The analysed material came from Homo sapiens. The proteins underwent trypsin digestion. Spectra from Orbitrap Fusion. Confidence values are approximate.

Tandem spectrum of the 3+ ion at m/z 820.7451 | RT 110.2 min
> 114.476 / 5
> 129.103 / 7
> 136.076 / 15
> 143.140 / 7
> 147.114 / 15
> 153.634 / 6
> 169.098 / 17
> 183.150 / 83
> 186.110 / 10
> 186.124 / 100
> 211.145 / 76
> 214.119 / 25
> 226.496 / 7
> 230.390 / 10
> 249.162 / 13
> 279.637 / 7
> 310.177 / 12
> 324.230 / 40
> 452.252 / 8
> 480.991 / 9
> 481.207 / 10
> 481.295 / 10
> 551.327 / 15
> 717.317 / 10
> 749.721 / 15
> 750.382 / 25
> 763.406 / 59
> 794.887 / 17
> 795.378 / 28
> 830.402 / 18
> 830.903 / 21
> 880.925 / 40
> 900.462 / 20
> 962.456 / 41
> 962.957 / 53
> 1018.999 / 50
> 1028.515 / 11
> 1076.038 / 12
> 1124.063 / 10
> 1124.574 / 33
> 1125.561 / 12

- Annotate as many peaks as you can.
  147.114 = y1, 310.177 = y2, 452.252 = y4, 551.327 = y5, 763.406 = y7, 900.462 = y8, 1028.515 = y9, 794.887 = y14++, 830.402 = y15++, 880.925 = y16++, 962.456 = y17++, 1018.999 = y18++, 1124.063 = y20++, 214.119 = b2, 1076.038 = b20++, 129.103 = y1-H2O, 1124.574 = y10-NH3, 186.124 = a2, 183.150 = internal-PI-CO, 211.145 = internal-PI, 324.230 = internal-PIL, 136.076 = immonium Y, 830.903 = y15++ iso1, 962.957 = y17++ iso1

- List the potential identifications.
  NVPILYTASQAC(+58.01)LQHPDVAAYK
Probability correct: 0.99
Lower-ranked matches: none

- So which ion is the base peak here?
  The signal at m/z 186.124 is annotated a2: the first 2 residues (NV), charge 1+, minus CO.

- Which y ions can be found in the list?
  y1, y2, y4, y5, y7, y8, y9, y14, y15, y16, y17, y18 and y20.

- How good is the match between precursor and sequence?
  The theoretical m/z is 820.7458, which gives an error of -0.8 ppm.

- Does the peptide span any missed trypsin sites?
  Zero missed sites.